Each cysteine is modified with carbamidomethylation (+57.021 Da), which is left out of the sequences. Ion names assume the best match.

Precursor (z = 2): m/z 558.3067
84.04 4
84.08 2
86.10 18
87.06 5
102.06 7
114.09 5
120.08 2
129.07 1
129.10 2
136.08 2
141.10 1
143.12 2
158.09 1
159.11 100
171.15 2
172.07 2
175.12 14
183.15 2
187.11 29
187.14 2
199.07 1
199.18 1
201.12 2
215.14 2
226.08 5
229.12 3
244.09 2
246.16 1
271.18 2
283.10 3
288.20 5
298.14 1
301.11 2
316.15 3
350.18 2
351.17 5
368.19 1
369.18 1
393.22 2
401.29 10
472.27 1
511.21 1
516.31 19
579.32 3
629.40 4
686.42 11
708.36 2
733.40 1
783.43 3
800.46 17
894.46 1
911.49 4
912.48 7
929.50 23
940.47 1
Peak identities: y(1) at 175.12 | y(2) at 288.20 | y(3) at 401.29 | y(4) at 516.31 | y(5) at 629.40 | y(6) at 686.42 | y(7) at 800.46 | y(8) at 929.50 | b(2) at 187.11 | b(3) at 316.15 | y(1)-NH3 at 158.09 | y(2)-NH3 at 271.18 | y(7)-NH3 at 783.43 | y(8)-H2O at 911.49 | y(8)-NH3 at 912.48 | b(3)-H2O at 298.14 | a(2) at 159.11 | int NG at 172.07 | int VE-CO at 201.12 | int EN-H2O at 226.08 | int VE at 229.12 | int EN at 244.09 | int ENG-H2O at 283.10 | int ENG at 301.11 | E-H2O immonium at 84.04 | L/I immonium at 86.10 | N immonium at 87.06 | E immonium at 102.06
Proposed sequence: SVENGIDIIR (confidence 99%)
PTMs: none
Elemental formula: C47H82N14O17
Calculated mass: 1114.5982 Da
Precursor mass error: +0.5 ppm
Matched intensity: 86%
Backbone bonds with an ion: 8 of 9
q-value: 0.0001
Protein match: Pyruvate carboxylase (TEPIRE1_1425, F4LUC9)
Protein positions: 110-119
Precursor neutral mass: 1114.599 Da

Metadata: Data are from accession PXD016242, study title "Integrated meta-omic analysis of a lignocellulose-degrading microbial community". Experimental condition: organism: SEM1b microbial consortium (Ruminiclostridium thermocellum, Coprothermobacter proteolyticus, Methanothermobacter thermautotrophicus and others); material: cells from culture; medium: spruce cellulose medium; time: 18 h. Proteins were digested with trypsin. The fragmentation method was HCD, and the measurements were made on Q Exactive.